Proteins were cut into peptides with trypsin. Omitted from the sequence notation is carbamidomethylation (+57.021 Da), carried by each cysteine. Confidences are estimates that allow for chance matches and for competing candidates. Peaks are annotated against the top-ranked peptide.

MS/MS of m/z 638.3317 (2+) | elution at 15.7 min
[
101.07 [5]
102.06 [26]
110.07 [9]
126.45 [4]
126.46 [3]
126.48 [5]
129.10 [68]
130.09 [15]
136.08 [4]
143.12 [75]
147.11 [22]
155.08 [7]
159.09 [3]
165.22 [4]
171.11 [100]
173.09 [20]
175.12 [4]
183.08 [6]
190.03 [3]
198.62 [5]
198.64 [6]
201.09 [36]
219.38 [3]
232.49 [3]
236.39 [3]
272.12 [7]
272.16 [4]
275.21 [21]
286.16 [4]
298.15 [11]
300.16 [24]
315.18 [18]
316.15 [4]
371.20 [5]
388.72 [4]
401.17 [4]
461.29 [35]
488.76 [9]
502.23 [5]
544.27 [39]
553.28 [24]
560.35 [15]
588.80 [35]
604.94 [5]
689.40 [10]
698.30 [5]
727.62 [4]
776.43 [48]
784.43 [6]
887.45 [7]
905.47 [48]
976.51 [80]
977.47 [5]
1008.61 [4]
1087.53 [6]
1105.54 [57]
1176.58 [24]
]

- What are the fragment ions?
  102.06: imm(E) | 129.10: y1-H2O | 130.09: y1-NH3 | 143.12: a2 | 147.11: y1 | 159.09: imm(W) | 171.11: b2 | 173.09: internal AE-CO | 183.08: internal AE-H2O | 201.09: internal AE | 272.12: internal AEA | 272.16: a3 | 275.21: y2 | 300.16: b3 | 315.18: internal WK | 316.15: internal SEV | 388.72: y6²⁺ | 461.29: y3 | 488.76: y8²⁺ | 502.23: internal SEVW | 544.27: y9-H2O²⁺ | 553.28: y9²⁺ | 560.35: y4 | 588.80: y10²⁺ | 689.40: y5 | 698.30: b7-H2O | 776.43: y6 | 887.45: y7-H2O | 905.47: y7 | 976.51: y8 | 1105.54: y9 | 1176.58: y10

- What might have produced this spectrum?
  VAEAESEVWKK (very high)

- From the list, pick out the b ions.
  b2 and b3.

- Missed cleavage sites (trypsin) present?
  1 skipped, after K10.